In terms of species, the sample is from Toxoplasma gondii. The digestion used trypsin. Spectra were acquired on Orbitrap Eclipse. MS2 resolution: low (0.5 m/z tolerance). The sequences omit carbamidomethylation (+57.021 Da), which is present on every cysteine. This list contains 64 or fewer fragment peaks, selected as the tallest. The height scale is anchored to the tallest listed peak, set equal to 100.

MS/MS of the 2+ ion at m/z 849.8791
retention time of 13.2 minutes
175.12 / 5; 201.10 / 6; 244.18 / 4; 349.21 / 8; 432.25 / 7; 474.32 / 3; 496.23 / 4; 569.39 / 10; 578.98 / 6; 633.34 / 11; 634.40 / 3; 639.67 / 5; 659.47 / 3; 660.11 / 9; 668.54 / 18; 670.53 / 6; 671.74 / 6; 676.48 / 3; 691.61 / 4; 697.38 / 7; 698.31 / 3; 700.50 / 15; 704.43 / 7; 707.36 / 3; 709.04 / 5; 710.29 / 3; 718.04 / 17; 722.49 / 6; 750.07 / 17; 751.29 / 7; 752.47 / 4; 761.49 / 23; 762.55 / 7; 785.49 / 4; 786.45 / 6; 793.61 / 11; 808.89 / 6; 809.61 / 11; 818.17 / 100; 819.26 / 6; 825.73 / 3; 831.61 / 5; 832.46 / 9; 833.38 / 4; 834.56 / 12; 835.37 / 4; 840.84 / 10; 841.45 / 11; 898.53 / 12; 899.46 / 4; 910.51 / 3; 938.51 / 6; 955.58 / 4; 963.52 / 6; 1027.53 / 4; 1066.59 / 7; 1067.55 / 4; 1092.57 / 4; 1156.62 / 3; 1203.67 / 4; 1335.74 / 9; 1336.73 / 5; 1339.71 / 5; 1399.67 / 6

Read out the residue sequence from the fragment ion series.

The precursor ion (m/z 849.8791, charge 2+) has a neutral mass of 1697.744 Da.

y-ion series, C-terminus onward, starting at 19.018 (water plus a proton):
y1 175.12: +156.10 = R
y3 349.21: +174.09 = maybe S + S
y4 496.23: +147.02 = maybe F, or M(+15.99)
y5 633.34: +137.11 = H
y6 761.49: +128.15 = K/Q
y7 898.53: +137.04 = H
y8 1027.53: +129.00 = E
y9 1156.62: +129.09 = E
y 1399.67: +243.05 = perhaps D + K/Q, or E + N, or G + W, or R + S (order unknown)
Remainder from the last y ion to MH+: 299.08 = perhaps L/I + W (order unknown)

b ladder from the N-terminus, baseline proton = 1.007:
b2 201.10: +200.09 = perhaps A + E, or L/I + S, or T + V (order unknown)
b 938.51: +737.41 = an unassigned stretch
b 1066.59: +128.08 = K/Q
b 1203.67: +137.08 = H

Given the precursor mass, the b ion at 201.10 and the y ion at 1399.67 break bonds that are 98.99 apart: V

Reading, N- to C-terminus: <200.09>V<243.05>EEH(K/Q)H<147.02><174.09>R (unresolved stretches are given as masses).

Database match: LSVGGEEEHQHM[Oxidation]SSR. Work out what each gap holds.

Gap 200.09 -> LS (200.116)
Gap 243.05 -> GGE (243.086)
Gap 147.02 -> M[Oxidation] (147.035)
Gap 174.09 -> SS (174.064)
The peptide's calculated mass is 1697.743 Da.

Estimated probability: 99%
Fragment annotation:
175.12: y1
201.10: b2
244.18: y2-18
349.21: y3
496.23: y4
578.98: y9(2+)
633.34: y5
634.40: y5 isotope
700.50: y12(2+)
750.07: y13(2+)
761.49: y6
762.55: y6 isotope
793.61: y14(2+)
840.84: prec-18(2+)
898.53: y7
899.46: y7 isotope
910.51: a9
938.51: b9
1027.53: y8
1066.59: b10
1067.55: b10 isotope
1156.62: y9
1203.67: b11
1399.67: y12